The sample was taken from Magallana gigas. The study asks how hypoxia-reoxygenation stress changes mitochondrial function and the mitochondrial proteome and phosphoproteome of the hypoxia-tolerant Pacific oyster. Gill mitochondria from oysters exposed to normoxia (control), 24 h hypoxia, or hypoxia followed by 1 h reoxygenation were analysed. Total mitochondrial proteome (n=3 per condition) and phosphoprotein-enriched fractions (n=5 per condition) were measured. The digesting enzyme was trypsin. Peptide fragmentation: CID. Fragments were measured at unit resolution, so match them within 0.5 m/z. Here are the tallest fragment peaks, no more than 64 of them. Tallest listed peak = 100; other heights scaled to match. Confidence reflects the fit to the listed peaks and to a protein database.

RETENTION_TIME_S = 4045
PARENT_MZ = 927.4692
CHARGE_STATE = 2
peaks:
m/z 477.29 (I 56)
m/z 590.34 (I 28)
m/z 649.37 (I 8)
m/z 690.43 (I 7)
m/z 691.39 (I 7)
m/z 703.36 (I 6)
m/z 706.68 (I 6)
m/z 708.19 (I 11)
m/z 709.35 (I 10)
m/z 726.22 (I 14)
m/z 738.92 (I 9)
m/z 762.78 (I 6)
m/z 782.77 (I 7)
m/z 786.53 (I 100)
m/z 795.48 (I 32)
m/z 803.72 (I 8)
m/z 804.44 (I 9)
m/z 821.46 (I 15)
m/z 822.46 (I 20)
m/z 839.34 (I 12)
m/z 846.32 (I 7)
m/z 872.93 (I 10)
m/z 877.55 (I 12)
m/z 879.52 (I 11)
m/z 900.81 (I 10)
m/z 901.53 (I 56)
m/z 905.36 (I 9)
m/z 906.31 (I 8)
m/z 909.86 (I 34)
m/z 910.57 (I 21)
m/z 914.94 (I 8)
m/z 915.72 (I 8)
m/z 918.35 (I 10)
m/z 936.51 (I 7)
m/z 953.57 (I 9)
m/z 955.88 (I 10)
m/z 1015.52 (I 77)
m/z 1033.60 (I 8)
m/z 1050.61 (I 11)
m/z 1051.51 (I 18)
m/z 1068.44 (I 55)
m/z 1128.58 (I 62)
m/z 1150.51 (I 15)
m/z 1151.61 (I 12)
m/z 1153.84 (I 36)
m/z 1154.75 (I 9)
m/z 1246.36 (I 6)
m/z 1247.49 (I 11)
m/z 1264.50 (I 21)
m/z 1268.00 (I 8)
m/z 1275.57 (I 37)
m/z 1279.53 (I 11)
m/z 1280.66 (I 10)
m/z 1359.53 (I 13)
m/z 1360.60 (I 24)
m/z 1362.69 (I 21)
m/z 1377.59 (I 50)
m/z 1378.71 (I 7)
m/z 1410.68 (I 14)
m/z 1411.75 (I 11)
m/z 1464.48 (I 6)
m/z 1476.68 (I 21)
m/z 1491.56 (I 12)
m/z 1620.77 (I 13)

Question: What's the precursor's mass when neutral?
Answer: That works out to 1852.924 Da: (m/z − 1.00728) × 2.

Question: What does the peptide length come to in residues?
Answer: The peptide is 16 residues long.

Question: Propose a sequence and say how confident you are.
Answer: TYLNSFLNDPVINESK, 0.99

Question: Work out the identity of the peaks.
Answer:
ion	m/z
y7	786.53
y9	1015.52
y10	1128.58
y4	477.29
y8	901.53
b9	1068.44
b12	1377.59
y11	1275.57
y14^2	795.48
y5	590.34
b12-NH3	1360.60
y12	1362.69
y13	1476.68
b11	1264.50
b7-NH3	822.46
b9-NH3	1051.51
b7-H2O	821.46
b6	726.22
b12-H2O	1359.53
b14	1620.77
b7	839.34
b13	1491.56
b9-H2O	1050.61
b11-NH3	1247.49
b6-H2O	708.19
parent-H2O^2	918.35
y13^2	738.92
b8	953.57
b8-NH3	936.51
b12 M+1	1378.71

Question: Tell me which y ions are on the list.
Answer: y4, y5, y7, y8, y9, y10, y11, y12, y13 and y14.

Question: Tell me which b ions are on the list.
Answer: b6, b7, b8, b9, b11, b12, b13 and b14.

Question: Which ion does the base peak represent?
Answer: The ion observed at m/z 786.53 is y7. It represents the last 7 residues (PVINESK), charge 1+.

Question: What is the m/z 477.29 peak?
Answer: For m/z 477.29, the assignment is y4: the last 4 residues (NESK), charge 1+.